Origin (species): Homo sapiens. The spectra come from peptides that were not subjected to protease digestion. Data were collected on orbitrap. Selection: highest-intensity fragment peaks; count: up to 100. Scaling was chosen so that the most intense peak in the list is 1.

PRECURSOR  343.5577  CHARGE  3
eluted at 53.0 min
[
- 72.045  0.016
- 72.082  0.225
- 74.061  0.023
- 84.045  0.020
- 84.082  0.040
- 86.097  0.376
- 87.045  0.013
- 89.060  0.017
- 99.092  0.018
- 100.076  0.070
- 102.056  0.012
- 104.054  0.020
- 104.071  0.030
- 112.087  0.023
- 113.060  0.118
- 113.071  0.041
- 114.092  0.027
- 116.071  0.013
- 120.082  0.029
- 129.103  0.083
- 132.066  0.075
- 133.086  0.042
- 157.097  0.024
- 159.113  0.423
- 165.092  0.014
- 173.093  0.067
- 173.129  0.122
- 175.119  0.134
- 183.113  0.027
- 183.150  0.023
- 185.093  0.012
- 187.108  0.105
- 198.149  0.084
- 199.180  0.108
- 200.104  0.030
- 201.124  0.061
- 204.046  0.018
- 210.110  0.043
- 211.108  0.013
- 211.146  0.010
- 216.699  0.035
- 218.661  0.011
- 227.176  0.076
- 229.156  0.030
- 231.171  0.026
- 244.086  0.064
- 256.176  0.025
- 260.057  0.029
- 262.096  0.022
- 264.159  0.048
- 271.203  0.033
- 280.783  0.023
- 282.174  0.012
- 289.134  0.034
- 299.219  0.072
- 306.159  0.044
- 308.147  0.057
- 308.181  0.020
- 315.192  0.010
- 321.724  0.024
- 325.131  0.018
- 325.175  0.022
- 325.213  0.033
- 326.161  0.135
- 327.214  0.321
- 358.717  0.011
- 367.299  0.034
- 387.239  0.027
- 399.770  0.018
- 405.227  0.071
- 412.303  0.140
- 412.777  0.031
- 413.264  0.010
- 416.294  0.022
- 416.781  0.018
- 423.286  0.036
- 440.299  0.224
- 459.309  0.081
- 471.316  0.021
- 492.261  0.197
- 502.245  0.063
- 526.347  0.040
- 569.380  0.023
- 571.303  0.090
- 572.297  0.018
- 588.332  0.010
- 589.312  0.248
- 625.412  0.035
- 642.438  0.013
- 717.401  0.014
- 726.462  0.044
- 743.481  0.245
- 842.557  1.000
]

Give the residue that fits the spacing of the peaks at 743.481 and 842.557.
Observed difference: 99.076. Matching residue: valine (V). Residue mass: 99.068.

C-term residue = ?
R, arginine.

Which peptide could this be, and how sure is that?
SVVTVLRVR, 99%

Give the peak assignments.
imm. V (72.082), imm. T (74.061), imm. L/I (86.097), imm. R-17 (112.087), a2 (159.113), int. VT-28 (173.129), y1 (175.119), int. VT-18 (183.113), b2 (187.108), int. VT (201.124), y2-18 (256.176), y5^2 (321.724), y7-18^2 (412.777), y3-17 (413.264), y8^2 (471.316), y4-17 (526.347), y5-17 (625.412), y5 (642.438), y6-17 (726.462), y6 (743.481), y7 (842.557)

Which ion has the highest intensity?
m/z 842.557 = y7; the last 7 residues (VTVLRVR), charge 1+.

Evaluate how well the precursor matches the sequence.
Since the calculated m/z is 343.5573, the error works out to +1.0 ppm.